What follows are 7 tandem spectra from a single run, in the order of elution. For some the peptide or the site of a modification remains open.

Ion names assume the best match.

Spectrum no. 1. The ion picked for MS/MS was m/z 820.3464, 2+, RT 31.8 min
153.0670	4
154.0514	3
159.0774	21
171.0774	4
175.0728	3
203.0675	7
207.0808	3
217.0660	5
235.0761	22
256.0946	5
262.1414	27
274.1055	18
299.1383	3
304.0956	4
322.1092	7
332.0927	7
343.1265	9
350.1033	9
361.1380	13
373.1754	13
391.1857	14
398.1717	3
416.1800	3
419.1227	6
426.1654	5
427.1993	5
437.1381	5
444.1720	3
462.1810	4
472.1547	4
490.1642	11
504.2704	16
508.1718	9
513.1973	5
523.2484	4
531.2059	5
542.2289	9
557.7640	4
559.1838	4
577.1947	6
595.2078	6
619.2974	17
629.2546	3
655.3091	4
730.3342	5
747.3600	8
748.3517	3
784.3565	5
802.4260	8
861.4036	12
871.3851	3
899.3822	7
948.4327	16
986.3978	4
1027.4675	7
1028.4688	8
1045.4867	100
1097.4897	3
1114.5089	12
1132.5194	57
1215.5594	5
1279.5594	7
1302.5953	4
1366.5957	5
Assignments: 262.1414 = y2 +DK, 391.1857 = y3 +E, 504.2704 = y4 +L, 619.2974 = y5 +D, 747.3600 = y6 +Q, 861.4036 = y7 +N, 948.4327 = y8 +S, 1045.4867 = y9 +P, 523.2484 = y9++, 1132.5194 = y10 +S, 1279.5594 = y11 +M[Oxidation], 1366.5957 = y12 +S, 159.0774 = b2 +SA, 274.1055 = b3 +D, 361.1380 = b4 +S, 508.1718 = b5 +M[Oxidation], 595.2078 = b6 +S, 373.1754 = y3-H2O, 730.3342 = y6-NH3, 1027.4675 = y9-H2O, 1028.4688 = y9-NH3, 1114.5089 = y10-H2O, 557.7640 = y10-H2O++, 1215.5594 = y11-CH4SO, 1302.5953 = y12-CH4SO, 256.0946 = b3-H2O, 343.1265 = b4-H2O, 490.1642 = b5-H2O, 531.2059 = b6-CH4SO, 577.1947 = b6-H2O, 175.0728 = int. DS-CO, 203.0675 = int. DS, 207.0808 = int. SM[Oxidation]-CO, 217.0660 = int. SM[Oxidation]-H2O, 235.0761 = int. SM[Oxidation], 299.1383 = int. PSN, 322.1092 = int. SM[Oxidation]S, 332.0927 = int. DSM[Oxidation]-H2O, 350.1033 = int. DSM[Oxidation], 427.1993 = int. PSNQ, 437.1381 = int. DSM[Oxidation]S, 542.2289 = int. PSNQD, 655.3091 = int. PSNQDL
Hits:
  SADSM[Oxidation]SPSNQDLEDK, very high, 99%
Backbone bonds with an ion: 12 of 14
Order not fixed by the main ion series: S1-A2, D14-K15

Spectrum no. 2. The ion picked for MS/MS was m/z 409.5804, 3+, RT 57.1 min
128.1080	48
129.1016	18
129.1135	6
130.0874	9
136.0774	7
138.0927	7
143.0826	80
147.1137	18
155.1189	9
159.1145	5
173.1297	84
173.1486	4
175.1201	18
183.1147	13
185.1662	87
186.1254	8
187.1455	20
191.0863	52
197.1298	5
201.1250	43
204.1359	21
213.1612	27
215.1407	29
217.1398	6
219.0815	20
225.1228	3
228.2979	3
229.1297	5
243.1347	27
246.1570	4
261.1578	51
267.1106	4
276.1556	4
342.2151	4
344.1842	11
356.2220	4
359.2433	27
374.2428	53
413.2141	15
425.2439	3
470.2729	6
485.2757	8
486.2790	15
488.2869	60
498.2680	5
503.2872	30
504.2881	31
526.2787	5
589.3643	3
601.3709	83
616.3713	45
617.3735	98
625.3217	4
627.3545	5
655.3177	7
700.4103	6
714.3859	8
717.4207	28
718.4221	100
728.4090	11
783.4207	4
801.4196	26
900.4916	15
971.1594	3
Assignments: 147.1137 = y1 +K, 276.1556 = y2 +E, 413.2141 = y3 +H, 627.3545 = y5 +TL, 714.3859 = y6 +S, 801.4196 = y7 +S, 900.4916 = y8 +V, 213.1612 = b2 +IV, 700.4103 = b7, 129.1016 = y1-H2O, 130.0874 = y1-NH3, 185.1662 = a2
Hits:
  IVIVSSTLHEK with an M+1 precursor, high, 90%
Backbone bonds with an ion: 9 of 10
Protein match: Restnol dehydrogenase (A0A8R1WI85)
Protein positions: 175-185
Order not fixed by the main ion series: I1-V2

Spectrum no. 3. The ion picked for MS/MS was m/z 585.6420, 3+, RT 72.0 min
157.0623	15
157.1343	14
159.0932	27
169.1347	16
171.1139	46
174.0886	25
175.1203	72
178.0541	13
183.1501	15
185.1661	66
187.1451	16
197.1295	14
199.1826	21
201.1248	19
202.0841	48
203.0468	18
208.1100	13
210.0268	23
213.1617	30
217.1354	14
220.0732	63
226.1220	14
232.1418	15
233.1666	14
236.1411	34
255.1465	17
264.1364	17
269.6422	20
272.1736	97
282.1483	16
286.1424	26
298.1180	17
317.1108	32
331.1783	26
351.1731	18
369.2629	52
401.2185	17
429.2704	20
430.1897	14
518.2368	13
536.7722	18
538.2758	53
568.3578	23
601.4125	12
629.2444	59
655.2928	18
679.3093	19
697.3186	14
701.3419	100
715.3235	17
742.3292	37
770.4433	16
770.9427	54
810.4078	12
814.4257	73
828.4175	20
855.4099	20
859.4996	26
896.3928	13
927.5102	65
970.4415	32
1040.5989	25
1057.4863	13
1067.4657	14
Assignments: 175.1203 = y1 +R, 272.1736 = y2 +P, 401.2185 = y3 +E, 538.2758 = y4 +H, 269.6422 = y4++, 701.3419 = y5 +Y, 351.1731 = y5++, 814.4257 = y6 +I, 927.5102 = y7 +L, 1040.5989 = y8 +I, 715.3235 = b7, 828.4175 = b8 +I, 255.1465 = y2-NH3, 282.1483 = b2-H2O, 697.3186 = b7-H2O, 810.4078 = b8-H2O, 317.1108 = int. GDGS
Hits:
  [Acetyl]-EKGDGSVILIYHEPR, low, 55%

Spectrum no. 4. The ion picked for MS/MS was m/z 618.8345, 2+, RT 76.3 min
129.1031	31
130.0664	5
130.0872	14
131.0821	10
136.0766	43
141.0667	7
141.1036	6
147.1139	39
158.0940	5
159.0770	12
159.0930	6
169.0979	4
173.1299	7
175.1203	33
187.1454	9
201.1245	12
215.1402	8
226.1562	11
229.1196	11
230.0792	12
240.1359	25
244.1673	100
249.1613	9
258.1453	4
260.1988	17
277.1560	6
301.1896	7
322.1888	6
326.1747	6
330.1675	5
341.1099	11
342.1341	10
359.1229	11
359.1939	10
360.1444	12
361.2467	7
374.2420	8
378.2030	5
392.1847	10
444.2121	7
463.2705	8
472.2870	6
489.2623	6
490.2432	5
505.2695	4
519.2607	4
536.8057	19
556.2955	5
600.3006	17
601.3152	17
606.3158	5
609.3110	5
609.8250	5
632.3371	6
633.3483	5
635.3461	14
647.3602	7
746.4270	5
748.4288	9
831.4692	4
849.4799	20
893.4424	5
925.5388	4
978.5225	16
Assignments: 147.1139 = y1 +K, 244.1673 = y2 +P, 359.1939 = y3 +D, 472.2870 = y4 +L, 635.3461 = y5 +Y, 748.4288 = y6 +L, 849.4799 = y7 +T, 978.5225 = y8 +E, 159.0770 = b2 +GT, 258.1453 = b3 +V, 601.3152 = b6 +ETL, 129.1031 = y1-H2O, 130.0872 = y1-NH3, 226.1562 = y2-H2O, 831.4692 = y7-H2O, 141.0667 = b2-H2O, 240.1359 = b3-H2O, 131.0821 = a2, 609.8250 = prec-NH3++, 173.1299 = int. TV-CO, 187.1454 = int. TL-CO, 201.1245 = int. TV, 215.1402 = int. TL, 229.1196 = int. VE, 249.1613 = int. LY-CO, 277.1560 = int. LY, 326.1747 = int. LDP, 330.1675 = int. TVE, 378.2030 = int. TLY, 392.1847 = int. YLD, 505.2695 = int. LYLD, 136.0766 = immonium Y
Hits:
  GTVETLYLDPK with an M+1 precursor, very high, 99%
Backbone bonds with an ion: 9 of 10
Protein match: Vitellogenin domain-containing protein (A0A8R2R577)
Protein positions: 122-132
Order not fixed by the main ion series: G1-T2

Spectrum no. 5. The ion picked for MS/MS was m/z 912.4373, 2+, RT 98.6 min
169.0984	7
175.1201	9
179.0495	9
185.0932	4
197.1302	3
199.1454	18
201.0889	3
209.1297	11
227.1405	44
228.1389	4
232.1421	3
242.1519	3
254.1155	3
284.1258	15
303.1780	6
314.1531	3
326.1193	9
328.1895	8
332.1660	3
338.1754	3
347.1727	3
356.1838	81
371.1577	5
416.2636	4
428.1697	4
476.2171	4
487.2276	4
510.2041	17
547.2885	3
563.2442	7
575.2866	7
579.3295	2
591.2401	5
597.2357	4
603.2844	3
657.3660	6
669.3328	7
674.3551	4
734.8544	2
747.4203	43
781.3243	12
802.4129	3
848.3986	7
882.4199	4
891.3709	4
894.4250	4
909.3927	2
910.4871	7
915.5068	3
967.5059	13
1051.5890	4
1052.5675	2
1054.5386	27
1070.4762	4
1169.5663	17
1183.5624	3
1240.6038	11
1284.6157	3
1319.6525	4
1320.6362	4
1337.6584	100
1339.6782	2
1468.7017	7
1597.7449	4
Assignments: 175.1201 = y1 +R, 303.1780 = y3 +GA, 416.2636 = y4 +L, 579.3295 = y5 +Y, 747.4203 = y7 +PA, 910.4871 = y8 +Y, 967.5059 = y9 +G, 1054.5386 = y10 +S, 1169.5663 = y11 +D, 1240.6038 = y12 +A, 1337.6584 = y13 +P, 669.3328 = y13++, 1468.7017 = y14 +M, 734.8544 = y14++, 1597.7449 = y15 +E, 227.1405 = b2 +[Acetyl]-LA, 356.1838 = b3 +E, 487.2276 = b4 +M, 1319.6525 = y13-H2O, 1320.6362 = y13-NH3, 209.1297 = b2-H2O, 338.1754 = b3-H2O, 199.1454 = a2, 328.1895 = a3, 169.0984 = int. PA, 201.0889 = int. AE, 242.1519 = int. LGA, 284.1258 = int. PAD, 371.1577 = int. PADS
Hits:
  [Acetyl]-LAEMPADSGYPAYLGAR, moderate, 80%

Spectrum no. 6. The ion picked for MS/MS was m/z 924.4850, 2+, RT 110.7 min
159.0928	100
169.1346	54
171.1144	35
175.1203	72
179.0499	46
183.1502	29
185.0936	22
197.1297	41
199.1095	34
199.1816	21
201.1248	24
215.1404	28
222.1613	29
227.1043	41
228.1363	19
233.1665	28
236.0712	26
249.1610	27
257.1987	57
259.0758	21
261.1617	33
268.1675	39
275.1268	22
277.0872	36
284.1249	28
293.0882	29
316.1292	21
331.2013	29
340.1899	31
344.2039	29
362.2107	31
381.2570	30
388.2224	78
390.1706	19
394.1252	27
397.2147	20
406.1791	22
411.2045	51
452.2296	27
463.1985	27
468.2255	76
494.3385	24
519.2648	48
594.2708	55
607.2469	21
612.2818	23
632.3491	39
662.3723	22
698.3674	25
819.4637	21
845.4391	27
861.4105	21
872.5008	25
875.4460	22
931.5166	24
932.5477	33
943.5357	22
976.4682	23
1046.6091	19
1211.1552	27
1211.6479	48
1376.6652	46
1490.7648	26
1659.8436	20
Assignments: no ion series assigned
Hits: no peptide assigned

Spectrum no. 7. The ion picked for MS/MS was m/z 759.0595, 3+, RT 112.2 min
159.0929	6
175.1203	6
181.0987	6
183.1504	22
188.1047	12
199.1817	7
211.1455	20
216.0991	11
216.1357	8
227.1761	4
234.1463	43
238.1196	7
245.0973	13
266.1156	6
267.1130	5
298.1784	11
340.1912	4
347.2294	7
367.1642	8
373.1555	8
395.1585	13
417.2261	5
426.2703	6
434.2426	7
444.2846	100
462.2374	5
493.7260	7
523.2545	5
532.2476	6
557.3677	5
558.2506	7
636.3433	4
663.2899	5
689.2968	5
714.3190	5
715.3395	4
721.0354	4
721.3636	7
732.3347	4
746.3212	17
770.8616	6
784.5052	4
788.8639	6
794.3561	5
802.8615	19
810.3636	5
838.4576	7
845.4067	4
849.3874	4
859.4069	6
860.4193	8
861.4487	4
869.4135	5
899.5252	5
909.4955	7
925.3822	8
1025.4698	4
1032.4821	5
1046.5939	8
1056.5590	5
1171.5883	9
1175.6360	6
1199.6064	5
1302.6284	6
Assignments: 234.1463 = y2 +SK, 347.2294 = y3 +L, 444.2846 = y4 +P, 557.3677 = y5 +I, 784.5052 = y7 +NL, 899.5252 = y8 +D, 1046.5939 = y9 +F, 1175.6360 = y10 +E, 721.0354 = y18+++, 211.1455 = b2 +IP, 802.8615 = b13++, 859.4069 = b14++ +L, 216.1357 = y2-H2O, 426.2703 = y4-H2O, 183.1504 = a2, 188.1047 = int. QS-CO, 199.1817 = int. LI-CO, 216.0991 = int. QS, 227.1761 = int. LI, 245.0973 = int. PM[Oxidation], 267.1130 = int. EH, 298.1784 = int. PLS, 373.1555 = int. PM[Oxidation]Q, 721.3636 = y18+++ iso1
Hits:
  IPM[Oxidation]QSIFEHEFDNLIPLSK with an M+1 precursor, high, 90%
  IPMQSIFEH[Oxidation]EFDNLIPLSK with an M+1 precursor, very low, 10%
Positional isomers that this scan does not fully resolve.
Backbone bonds with an ion: 11 of 18
Protein match: Uncharacterized protein (101744109, A0A8R1WIC9)
Protein positions: 37-55
Order not fixed by the main ion series: M3-H9, S18-K19

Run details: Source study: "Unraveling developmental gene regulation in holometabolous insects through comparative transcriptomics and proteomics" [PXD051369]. Sample organism: Bombyx mori. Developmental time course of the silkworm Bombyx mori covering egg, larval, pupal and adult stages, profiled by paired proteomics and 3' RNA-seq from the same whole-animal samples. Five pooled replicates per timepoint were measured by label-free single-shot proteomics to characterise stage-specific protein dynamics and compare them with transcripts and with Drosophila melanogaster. Sample conditions: material: whole animal; time: egg, freshly laid (white); stage: egg. Proteolytic enzyme: trypsin. Recorded with HCD fragmentation (instrument: Orbitrap Exploris 480).